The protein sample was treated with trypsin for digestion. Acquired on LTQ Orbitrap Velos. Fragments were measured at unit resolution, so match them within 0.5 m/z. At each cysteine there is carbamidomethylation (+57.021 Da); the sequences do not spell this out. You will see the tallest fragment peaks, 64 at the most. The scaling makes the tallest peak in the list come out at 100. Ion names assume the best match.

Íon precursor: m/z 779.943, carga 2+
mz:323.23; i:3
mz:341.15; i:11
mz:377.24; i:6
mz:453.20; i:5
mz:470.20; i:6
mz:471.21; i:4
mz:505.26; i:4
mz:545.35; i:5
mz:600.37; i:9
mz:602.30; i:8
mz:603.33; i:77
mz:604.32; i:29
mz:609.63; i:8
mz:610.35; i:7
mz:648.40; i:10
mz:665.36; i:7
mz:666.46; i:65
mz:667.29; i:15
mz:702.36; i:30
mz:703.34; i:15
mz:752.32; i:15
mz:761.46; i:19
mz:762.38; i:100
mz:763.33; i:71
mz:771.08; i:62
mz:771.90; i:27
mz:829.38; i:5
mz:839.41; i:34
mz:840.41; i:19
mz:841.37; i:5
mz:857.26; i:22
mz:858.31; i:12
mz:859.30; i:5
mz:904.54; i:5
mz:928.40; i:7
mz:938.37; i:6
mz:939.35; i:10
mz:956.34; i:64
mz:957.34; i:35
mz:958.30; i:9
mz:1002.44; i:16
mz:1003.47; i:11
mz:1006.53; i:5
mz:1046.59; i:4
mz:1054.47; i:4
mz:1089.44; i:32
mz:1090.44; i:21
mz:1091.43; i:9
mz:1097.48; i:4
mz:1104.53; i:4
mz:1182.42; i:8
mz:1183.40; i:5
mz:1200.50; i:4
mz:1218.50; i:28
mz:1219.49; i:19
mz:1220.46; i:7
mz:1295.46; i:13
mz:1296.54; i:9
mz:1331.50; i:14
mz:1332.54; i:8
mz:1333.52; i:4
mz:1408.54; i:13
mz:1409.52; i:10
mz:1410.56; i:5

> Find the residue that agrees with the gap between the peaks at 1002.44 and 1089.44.
The spacing comes out at 87.00. That corresponds to serine (S), residue mass 87.03.

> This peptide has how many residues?
13 amino acid residues.

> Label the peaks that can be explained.
377.24: y3, 603.33: y5, 702.36: y6, 839.41: y7, 1002.44: y8, 1089.44: y9, 545.35: y9 2+, 1218.50: y10, 609.63: y10 2+, 1331.50: y11, 666.46: y11 2+, 341.15: b3, 470.20: b4, 857.26: b7, 956.34: b8, 1182.42: b10, 1295.46: b11, 648.40: b11 2+, 1408.54: b12, 1200.50: y10-H2O, 453.20: b4-NH3, 938.37: b8-H2O, 939.35: b8-NH3, 829.38: a7, 928.40: a8, 771.08: precursor-H2O 2+, 604.32: y5 isotope, 703.34: y6 isotope, 840.41: y7 isotope, 858.31: b7 isotope, 957.34: b8 isotope, 1003.47: y8 isotope, 1090.44: y9 isotope, 1183.40: b10 isotope, 1219.49: y10 isotope, 1296.54: b11 isotope, 1332.54: y11 isotope, 1409.52: b12 isotope

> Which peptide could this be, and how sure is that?
NLLESYHVPELIK[+4.0251] - 99%

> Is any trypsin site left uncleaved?
There are none.